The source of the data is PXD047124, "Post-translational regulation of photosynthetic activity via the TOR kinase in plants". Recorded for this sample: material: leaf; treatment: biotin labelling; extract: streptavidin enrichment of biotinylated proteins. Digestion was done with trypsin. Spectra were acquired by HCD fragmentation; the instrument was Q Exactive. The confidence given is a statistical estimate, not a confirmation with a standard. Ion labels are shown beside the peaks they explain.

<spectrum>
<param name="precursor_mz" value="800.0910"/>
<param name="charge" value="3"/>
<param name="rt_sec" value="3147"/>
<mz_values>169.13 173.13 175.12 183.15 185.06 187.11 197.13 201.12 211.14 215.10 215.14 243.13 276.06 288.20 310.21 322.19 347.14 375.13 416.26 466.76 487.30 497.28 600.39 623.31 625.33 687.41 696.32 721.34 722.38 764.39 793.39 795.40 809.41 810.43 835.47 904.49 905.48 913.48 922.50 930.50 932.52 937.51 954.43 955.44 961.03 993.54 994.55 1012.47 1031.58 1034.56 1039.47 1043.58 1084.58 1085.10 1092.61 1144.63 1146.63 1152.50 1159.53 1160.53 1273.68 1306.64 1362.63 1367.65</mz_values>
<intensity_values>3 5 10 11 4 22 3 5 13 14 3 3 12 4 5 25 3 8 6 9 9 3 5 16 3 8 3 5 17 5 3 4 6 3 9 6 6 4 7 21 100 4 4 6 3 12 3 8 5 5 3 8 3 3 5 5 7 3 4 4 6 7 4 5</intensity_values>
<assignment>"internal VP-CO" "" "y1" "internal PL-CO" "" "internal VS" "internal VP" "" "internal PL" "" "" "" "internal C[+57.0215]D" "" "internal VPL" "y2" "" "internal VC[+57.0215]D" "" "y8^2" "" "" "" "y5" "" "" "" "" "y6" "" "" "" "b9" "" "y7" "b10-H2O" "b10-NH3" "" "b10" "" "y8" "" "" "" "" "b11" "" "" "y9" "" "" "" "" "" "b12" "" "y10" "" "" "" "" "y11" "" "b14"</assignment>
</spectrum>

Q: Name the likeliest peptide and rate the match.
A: {"AADGPLNGILAVC[+57.0215]DVPLVSVDFR": "strong, 90%"}
Further peaks fit a co-eluting peptide: DVLDGSSVGFM[+15.9949]ETLENSLAQLR (3+), giving b2 215.10, y2 288.20, y3 416.26, y4 487.30, y6 687.41, y8 930.50, y9 1043.58, y10 1144.63, y11 1273.68